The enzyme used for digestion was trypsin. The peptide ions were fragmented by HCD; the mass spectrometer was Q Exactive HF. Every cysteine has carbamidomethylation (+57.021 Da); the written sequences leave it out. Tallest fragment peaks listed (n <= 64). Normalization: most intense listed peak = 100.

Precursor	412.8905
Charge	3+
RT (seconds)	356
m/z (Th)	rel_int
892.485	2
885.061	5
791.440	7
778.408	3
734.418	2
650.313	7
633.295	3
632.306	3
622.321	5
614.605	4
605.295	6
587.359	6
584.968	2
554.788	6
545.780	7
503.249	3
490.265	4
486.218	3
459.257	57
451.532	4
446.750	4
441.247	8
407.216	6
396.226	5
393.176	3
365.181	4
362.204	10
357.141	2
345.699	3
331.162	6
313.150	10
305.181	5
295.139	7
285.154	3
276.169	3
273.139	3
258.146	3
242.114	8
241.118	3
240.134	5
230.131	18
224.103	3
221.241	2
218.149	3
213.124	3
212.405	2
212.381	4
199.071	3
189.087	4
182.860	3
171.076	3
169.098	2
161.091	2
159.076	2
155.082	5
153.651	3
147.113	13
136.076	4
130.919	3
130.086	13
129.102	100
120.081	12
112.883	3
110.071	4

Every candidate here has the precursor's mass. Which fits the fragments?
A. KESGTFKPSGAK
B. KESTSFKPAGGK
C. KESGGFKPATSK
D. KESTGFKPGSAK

The answer is D.

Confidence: 99%
Explained peaks: 120.081: immonium F | 129.102: y1-H2O | 130.086: y1-NH3 | 147.113: y1 | 155.082: int(PG) | 159.076: int(TG) | 161.091: int(ST-CO) | 171.076: int(ST-H2O) | 189.087: int(ST) | 218.149: y2 | 224.103: int(PGS-H2O) | 230.131: y5^2 | 240.134: b2-H2O | 241.118: b2-NH3 | 242.114: int(PGS) | 258.146: b2 | 276.169: int(FK) | 305.181: y3 | 313.150: int(PGSA) | 362.204: y4 | 393.176: int(STGF) | 396.226: y8^2 | 407.216: prec-NH3^3 | 441.247: y5-H2O | 446.750: y9^2 | 459.257: y5 | 486.218: b5-NH3 | 490.265: y10^2 | 503.249: b5 | 545.780: b11^2 | 554.788: y11^2 | 587.359: y6 | 622.321: a6 | 632.306: b6-H2O | 633.295: b6-NH3 | 650.313: b6 | 734.418: y7 | 778.408: b7 | 791.440: y8 | 892.485: y9